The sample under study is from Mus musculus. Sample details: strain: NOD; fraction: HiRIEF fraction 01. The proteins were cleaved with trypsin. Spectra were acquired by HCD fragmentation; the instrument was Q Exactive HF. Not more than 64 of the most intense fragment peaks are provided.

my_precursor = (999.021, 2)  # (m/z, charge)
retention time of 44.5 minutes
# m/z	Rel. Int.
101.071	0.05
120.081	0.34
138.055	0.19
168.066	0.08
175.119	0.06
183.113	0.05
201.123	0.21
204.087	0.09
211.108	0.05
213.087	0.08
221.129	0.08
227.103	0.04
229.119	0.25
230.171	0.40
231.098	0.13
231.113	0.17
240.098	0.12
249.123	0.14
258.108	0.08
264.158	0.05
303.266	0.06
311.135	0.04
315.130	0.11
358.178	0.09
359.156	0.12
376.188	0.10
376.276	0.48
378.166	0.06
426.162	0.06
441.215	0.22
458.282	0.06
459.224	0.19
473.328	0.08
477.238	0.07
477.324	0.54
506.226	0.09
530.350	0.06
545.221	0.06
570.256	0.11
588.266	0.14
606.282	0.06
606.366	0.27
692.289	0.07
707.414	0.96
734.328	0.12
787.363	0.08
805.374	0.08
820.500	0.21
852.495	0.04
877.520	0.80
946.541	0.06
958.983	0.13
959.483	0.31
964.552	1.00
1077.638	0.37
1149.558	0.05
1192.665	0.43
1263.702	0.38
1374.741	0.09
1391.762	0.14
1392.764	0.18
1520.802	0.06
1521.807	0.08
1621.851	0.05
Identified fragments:
y1+	376.276
y2+	477.324
y3+	606.366
y4+	707.414
y5+	820.500
y6+	877.520
y7+	964.552
y8+	1077.638
y9+	1192.665
y10+	1263.702
y11+	1391.762
y12+	1520.802
y13+	1621.851
b2+	229.119
b3+	376.188
b4+	477.238
b5+	606.282
b7+	805.374
y7-H2O+	946.541
y11-NH3+	1374.741
b2-H2O+	211.108
b3-H2O+	358.178
b4-H2O+	459.224
b5-H2O+	588.266
b7-H2O+	787.363
a2+	201.123
int TE-H2O	213.087
int FT-CO	221.129
int TE	231.098
int FT-H2O	231.113
int EQ-H2O	240.098
int FT	249.123
int EQ	258.108
int QAD	315.130
int TEQ	359.156
int FTE	378.166
int FTEQ	506.226
Q immonium	101.071
F immonium	120.081
intact tag	230.171
y11+ isotope	1392.764
y12+ isotope	1521.807
Possible identities:
  EVFTEQADLSGITETK(+229.16) [99%]
Theoretical neutral mass: 1996.0204 Da
Share of listed intensity explained: 82%
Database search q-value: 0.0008
Order not shown by the fragments: E1-V2